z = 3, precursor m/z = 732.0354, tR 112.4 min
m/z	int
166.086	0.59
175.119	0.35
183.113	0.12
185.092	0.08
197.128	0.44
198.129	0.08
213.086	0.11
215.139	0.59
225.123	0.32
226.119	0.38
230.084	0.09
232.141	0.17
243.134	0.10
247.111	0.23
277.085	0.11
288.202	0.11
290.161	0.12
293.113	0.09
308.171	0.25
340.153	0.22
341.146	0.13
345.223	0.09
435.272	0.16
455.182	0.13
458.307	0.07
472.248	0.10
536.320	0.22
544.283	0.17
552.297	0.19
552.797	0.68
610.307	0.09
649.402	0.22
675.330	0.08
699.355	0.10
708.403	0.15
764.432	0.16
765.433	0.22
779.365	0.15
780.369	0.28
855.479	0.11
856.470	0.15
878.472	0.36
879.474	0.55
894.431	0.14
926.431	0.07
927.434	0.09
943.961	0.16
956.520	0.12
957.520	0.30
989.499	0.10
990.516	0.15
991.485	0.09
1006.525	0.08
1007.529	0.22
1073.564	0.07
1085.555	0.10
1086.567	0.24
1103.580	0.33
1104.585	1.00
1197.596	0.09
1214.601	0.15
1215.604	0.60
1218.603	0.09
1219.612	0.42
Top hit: GIHVEVPGAEAENLGPLQVAR + a calcium ion in place of two protons (+37.947 Da) (site open)
ID confidence: speculative, 30%
Measured neutral mass: 2193.084 Da
Peak identities: 175.119 (y1); 345.223 (y3); 780.369 (y15^2); 894.431 (y17^2); 943.961 (y18^2); 675.330 (y19^3); 308.171 (b3); 989.499 (b10); 290.161 (b3-H2O)

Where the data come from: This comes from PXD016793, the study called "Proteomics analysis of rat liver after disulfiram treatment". The sample was prepared from Rattus norvegicus. The sample: strain: Sprague-Dawley; material: liver; treatment: disulfiram; dose: 100 mg/kg body weight; medium: standard diet; time: 12 weeks. The protease used was trypsin. Mass spectrometer: Q Exactive. Fragmentation method: HCD.